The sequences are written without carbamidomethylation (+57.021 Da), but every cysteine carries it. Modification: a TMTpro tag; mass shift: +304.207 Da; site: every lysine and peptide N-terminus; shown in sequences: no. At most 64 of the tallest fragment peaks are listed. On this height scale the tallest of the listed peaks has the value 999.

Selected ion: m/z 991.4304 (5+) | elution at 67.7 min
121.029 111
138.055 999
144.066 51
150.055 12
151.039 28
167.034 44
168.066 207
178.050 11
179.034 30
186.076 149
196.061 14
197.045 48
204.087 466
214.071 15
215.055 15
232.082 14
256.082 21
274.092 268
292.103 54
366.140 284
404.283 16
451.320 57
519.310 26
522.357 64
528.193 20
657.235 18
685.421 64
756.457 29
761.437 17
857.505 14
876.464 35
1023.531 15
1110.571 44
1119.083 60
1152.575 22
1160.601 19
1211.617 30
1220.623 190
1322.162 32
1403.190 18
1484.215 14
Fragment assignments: 138.06: HexNAc fragment, 144.07: HexNAc fragment, 168.07: HexNAc-2H2O, 186.08: HexNAc-H2O, 204.09: HexNAc, 274.09: NeuAc-H2O, 292.10: NeuAc, 366.14: HexHexNAc, 404.28: b1, 451.32: y1, 519.31: b2, 522.36: y2, 528.19: Hex2HexNAc, 657.24: HexHexNAcNeuAc, 685.42: y3, 756.46: y4, 761.44: b4, 857.51: y5, 876.46: b5, 1023.53: b6, 1119.08: Y0²⁺, 1152.58: b7, 1220.62: Y1²⁺, 1322.16: Y2²⁺, 1403.19: Y3²⁺, 1484.22: Y4²⁺
Plausible peptides: {"VDLEDFENNTAYAK carrying about 2716 Da of N-glycan of unsettled composition": 0.90}
Precursor neutral mass: 4952.116 Da

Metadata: The material is from Homo sapiens. Sample conditions: material: aortic valve leaflet; extract: guanidine HCl extract, glycopeptide enriched (HILIC-Z); multiplexed groups: control valve, noncalcified and calcified regions of diseased valve, pooled reference. Proteins were subjected to digestion with trypsin. MS/MS on Orbitrap Ascend, fragmentation by HCD.